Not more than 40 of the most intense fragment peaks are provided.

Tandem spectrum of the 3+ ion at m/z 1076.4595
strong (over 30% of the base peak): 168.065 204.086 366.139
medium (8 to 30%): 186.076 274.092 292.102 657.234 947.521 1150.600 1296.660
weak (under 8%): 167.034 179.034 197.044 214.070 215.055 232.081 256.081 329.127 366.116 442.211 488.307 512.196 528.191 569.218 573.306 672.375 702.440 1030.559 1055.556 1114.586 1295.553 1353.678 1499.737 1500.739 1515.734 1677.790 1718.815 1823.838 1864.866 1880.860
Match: NMTLLVEK, glycosylated (about 2280 Da of glycan, composition uncertain)
Probability correct: 90%
Fragment matches:
168.065  ox HexNAc-2H2O
186.076  ox HexNAc-H2O
204.086  ox HexNAc
329.127  b3-H2O
366.139  ox HexHexNAc
442.211  b4-H2O
488.307  y4
512.196  ox HexHexNAcFuc
528.191  ox Hex2HexNAc
573.306  b5
672.375  b6
702.440  y6
947.521  Y0
1150.600  Y1
1296.660  Y1+Fuc
1353.678  Y2
1499.737  Y2+Fuc
1500.739  Y2+Fuc isotope
1515.734  Y3
1677.790  Y4

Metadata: The peptides result from digestion with trypsin. Fragmentation by HCD.